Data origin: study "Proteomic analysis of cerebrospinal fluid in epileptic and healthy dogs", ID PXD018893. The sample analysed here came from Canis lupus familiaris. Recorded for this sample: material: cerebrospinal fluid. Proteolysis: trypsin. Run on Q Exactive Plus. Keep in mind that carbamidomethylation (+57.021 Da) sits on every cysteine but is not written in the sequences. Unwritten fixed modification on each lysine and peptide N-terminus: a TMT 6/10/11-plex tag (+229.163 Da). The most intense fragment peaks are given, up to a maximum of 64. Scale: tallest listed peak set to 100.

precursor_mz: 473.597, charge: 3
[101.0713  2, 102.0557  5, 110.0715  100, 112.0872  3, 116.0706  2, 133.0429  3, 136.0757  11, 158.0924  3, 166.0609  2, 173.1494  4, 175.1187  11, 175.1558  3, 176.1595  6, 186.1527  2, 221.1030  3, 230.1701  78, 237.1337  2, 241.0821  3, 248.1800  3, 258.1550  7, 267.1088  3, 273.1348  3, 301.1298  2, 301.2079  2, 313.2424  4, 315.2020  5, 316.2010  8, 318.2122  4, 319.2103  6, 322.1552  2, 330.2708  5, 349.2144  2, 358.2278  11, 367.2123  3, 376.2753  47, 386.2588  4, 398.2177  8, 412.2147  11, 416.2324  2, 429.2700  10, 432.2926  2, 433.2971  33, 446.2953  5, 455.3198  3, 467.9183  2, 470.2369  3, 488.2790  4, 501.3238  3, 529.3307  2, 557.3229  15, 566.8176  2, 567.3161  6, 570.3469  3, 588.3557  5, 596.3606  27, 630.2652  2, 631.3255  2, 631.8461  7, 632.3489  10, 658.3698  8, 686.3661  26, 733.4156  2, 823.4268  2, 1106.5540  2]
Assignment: QAQEHYGK, 0.99
Chemical formula: C57[13C]8H101N15[15N]2O18; Intensity explained: 71%; Cleavages seen: 7 of 7; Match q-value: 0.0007; Neutral mass: 1417.769 Da
What each peak is:
  376.2753 y1
  433.2971 y2
  596.3606 y3
  733.4156 y4
  367.2123 y4^2
  358.2278 b1
  429.2700 b2
  557.3229 b3
  686.3661 b4
  823.4268 b5
  412.2147 b5^2
  529.3307 a3
  658.3698 a4
  467.9183 precursor-NH3^3
  267.1088 int(EH)
  273.1348 int(HY-CO)
  301.1298 int(HY)
  101.0713 immonium Q
  102.0557 immonium E
  110.0715 immonium H
  136.0757 immonium Y
  230.1701 whole tag